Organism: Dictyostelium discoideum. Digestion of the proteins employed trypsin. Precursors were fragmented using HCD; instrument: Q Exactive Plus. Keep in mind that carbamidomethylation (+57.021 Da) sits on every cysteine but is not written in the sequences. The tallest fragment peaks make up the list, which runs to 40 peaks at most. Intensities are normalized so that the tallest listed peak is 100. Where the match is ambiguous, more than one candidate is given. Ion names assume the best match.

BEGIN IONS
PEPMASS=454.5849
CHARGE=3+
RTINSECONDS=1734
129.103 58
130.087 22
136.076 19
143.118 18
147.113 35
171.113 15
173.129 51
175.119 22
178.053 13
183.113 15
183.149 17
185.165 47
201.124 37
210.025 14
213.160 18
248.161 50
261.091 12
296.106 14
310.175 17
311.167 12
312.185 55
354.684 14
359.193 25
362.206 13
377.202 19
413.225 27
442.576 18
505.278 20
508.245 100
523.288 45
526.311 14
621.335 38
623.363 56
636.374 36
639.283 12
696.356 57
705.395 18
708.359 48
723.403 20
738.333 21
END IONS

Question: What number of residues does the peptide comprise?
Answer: 12 residues long.

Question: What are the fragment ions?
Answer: 147.113 y1 +K; 248.161 y2 +T; 377.202 y3 +E; 508.245 y4 +M; 311.167 y5²⁺ +L; 708.359 y6 +S; 354.684 y6²⁺; 129.103 y1-H2O; 130.087 y1-NH3; 359.193 y3-H2O; 523.288 b5-H2O; 636.374 b6-H2O; 723.403 b7-H2O; 362.206 b7-H2O²⁺; 201.124 a2; 261.091 internal-ME

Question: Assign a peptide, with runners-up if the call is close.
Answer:
1. EVKPSLSLMETK, probability 99%